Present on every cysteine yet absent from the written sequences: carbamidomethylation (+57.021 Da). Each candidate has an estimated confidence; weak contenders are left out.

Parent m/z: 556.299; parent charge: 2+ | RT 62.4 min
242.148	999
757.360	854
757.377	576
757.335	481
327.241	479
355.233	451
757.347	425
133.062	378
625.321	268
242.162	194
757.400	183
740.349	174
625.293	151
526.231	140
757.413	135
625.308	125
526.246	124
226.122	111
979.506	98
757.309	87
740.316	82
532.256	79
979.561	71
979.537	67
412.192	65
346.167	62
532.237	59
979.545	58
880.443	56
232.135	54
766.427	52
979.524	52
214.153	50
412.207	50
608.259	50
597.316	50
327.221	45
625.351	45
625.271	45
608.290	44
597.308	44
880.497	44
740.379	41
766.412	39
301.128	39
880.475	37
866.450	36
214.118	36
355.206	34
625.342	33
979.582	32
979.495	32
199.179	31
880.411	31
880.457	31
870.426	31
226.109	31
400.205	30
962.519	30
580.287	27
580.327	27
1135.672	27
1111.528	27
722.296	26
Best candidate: AGLIPQWNVN, probability 99%
Molecular formula: C51H78N14O14; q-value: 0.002; Neutral mass: 1110.583 Da
Ions assigned: y1 at 133.06, y2-H2O at 214.12, a3 at 214.15, b3 at 242.15, a4 at 327.24, y3 at 346.17, b4 at 355.23, y4 at 532.26, internal-PQWNV at 625.31, y6-NH3 at 740.35, y6 at 757.36, b7 at 766.43, b8 at 880.48, b9-NH3 at 962.52, b9 at 979.54

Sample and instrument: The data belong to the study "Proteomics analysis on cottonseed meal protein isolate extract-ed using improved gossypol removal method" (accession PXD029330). Sample source (organism): Gossypium hirsutum. The sample: material: cottonseed meal protein isolate; treatment: gossypol removal (phosphoric acid in ethanol). The digest was prepared with trypsin. The experiment used TripleTOF 6600 as its mass spectrometer.